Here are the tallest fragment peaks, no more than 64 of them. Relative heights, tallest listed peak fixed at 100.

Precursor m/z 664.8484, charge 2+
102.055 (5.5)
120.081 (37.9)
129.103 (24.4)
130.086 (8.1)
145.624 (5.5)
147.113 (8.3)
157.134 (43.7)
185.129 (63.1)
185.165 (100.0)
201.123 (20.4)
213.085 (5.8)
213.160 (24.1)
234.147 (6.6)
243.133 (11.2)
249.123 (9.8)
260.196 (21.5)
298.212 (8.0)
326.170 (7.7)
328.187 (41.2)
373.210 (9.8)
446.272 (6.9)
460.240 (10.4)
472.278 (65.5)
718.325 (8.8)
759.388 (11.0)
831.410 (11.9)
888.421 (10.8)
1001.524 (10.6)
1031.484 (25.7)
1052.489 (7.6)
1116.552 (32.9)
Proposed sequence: LVDLETADPDLK [99%]
PTMs: none
Calculated mass: 1327.6871 Da
Precursor mass error: -3.7 ppm
Intensity explained: 58%
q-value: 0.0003
Neutral mass: 1327.682 Da
Assigned peaks:
| m/z | ion |
|---|---|
| 185.17 | a2 |
| 472.28 | y4 |
| 328.19 | b3 |
| 1116.55 | y10 |
| 129.10 | y1-H2O |
| 213.16 | b2 |
| 260.20 | y2 |
| 243.13 | int. LE |
| 759.39 | y7 |
| 888.42 | y8 |
| 1001.52 | y9 |
| 147.11 | y1 |
| 130.09 | y1-NH3 |
| 326.17 | int. PDL |
| 213.09 | int. DP |
| 102.06 | imm(E) |
Likely co-fragmented peptide: ALLAELEESPEK (2+), giving b2 185.13, b3 298.21, y3 373.21, y4 460.24, y6 718.33, y7 831.41, y9 1031.48

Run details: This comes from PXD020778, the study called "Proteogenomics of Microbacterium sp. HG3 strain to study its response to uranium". The biological source of the sample is Microbacterium sp. Sample conditions: strain: HG3. Enzymatic digestion was performed using trypsin. Measurements were performed with Q Exactive HF as the instrument.